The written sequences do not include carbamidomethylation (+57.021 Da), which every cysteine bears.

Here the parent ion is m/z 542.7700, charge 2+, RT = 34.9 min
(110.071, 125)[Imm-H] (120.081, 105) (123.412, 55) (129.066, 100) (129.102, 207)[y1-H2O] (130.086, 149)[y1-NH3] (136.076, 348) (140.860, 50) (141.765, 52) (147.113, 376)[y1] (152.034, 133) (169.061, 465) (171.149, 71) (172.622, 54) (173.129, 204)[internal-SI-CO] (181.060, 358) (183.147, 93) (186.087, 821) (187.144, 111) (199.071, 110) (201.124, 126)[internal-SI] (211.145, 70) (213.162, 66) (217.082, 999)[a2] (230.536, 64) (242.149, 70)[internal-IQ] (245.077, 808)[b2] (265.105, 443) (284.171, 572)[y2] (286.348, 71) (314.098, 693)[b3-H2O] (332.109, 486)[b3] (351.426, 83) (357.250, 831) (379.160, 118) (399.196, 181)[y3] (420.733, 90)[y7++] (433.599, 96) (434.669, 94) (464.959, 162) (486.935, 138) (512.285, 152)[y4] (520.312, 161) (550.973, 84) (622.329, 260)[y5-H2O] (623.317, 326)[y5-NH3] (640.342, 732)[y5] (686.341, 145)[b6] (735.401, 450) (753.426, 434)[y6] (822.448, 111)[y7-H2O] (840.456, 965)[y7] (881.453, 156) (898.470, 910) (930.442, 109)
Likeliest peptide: DESIQLDHK
How sure: 0.99
PTMs: none
Elemental formula: C45H73N13O18
Monoisotopic mass: 1083.5197 Da
Error: +5.3 ppm
Backbone bonds with an ion: 7 of 8
Species: Homo sapiens

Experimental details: Source organism: Homo sapiens. Tandem mass spectra were obtained by HCD.